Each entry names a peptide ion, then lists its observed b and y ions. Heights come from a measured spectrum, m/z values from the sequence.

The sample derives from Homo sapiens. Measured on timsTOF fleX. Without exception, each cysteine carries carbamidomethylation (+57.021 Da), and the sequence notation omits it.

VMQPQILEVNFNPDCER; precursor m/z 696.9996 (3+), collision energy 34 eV
640.272 40 y(10)++
696.814 35 y(11)++
753.356 16 y(12)++
790.315 78 y(6)
865.912 100 y(14)++
937.383 32 y(7)
939.497 87 b(8)
1038.565 76 b(9)
1051.426 43 y(8)

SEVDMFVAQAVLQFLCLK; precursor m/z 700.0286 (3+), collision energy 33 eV
680.380 24 y(5)
808.355 17 b(7)
921.523 100 y(7)
1007.450 79 b(9)
1020.591 62 y(8)
1078.487 17 b(10)
1091.628 81 y(9)
1177.556 69 b(11)

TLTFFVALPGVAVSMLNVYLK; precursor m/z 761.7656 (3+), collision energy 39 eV
752.434 100 y(14)++
893.513 36 b(8)
967.528 55 y(8)
1066.597 32 y(9)
1146.656 14 b(11)

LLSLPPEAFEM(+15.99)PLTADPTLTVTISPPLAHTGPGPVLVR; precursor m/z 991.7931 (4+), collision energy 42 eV
856.496 51 y(17)++
906.031 24 y(18)++
956.554 100 y(19)++
968.545 44 b(9)
1013.096 43 y(20)++
1032.595 49 y(10)
1097.588 11 b(10)
1112.147 40 y(22)++

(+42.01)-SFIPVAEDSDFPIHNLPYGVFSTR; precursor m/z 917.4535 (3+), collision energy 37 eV
925.465 52 y(16)++
926.473 44 y(8)
982.979 100 y(17)++
1039.557 44 y(9)
1047.500 40 y(18)++
1071.513 9 b(19)++
1083.019 41 y(19)++
1132.553 21 y(20)++
1153.600 34 y(10)
1181.079 37 y(21)++

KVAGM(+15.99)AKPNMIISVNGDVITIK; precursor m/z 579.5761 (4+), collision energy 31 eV
523.298 8 y(10)++
859.488 100 y(8)
871.950 38 b(17)++
913.492 31 b(9)
958.557 75 y(9)
980.534 18 y(18)++
1028.550 77 b(20)++
1044.533 45 b(10)
1044.563 40 y(20)++
1045.589 94 y(10)
1158.673 15 y(11)
1271.757 17 y(12)

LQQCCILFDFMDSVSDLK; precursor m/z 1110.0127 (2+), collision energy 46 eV
894.424 26 y(8)
916.438 37 b(7)
1041.492 78 y(9)
1063.506 69 b(8)
1156.519 100 y(10)
1178.533 35 b(9)

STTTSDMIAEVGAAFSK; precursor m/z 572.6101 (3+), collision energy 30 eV
679.377 22 y(7)
879.457 61 y(9)
908.403 90 b(9)
992.541 100 y(10)
1037.446 71 b(10)
1193.535 61 b(12)

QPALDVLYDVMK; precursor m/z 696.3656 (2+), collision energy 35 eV
768.396 50 y(6)
867.464 24 y(7)
900.483 88 b(8)
982.491 100 y(8)
1095.575 88 y(9)
1166.613 55 y(10)

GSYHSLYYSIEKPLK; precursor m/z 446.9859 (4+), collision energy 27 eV
486.217 50 b(8)++
532.215 82 b(5)
586.275 83 b(10)++
808.362 18 b(7)
814.503 83 y(7)
977.567 100 y(8)
1058.458 82 b(9)

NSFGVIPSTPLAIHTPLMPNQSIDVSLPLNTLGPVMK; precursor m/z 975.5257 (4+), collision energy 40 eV
859.471 15 y(8)
906.500 72 y(17)++
939.003 100 b(18)++
972.555 51 y(9)
1069.607 69 y(10)
1152.096 92 b(22)++
1182.637 18 y(22)++
1182.692 40 y(11)

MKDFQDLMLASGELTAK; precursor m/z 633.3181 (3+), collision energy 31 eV
878.408 94 b(7)
889.499 100 y(9)
1009.448 90 b(8)
1020.539 69 y(10)
1248.650 75 y(12)

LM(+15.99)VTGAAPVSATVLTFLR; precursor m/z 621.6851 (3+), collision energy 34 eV
849.519 20 y(7)
856.460 100 b(9)
920.556 34 y(8)
943.492 41 b(10)
1007.588 44 y(9)
1106.657 10 y(10)
1203.710 16 y(11)

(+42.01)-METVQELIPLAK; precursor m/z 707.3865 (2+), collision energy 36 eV
873.402 6 b(7)
911.556 100 y(8)
986.486 16 b(8)
1010.624 58 y(9)
1111.672 13 y(10)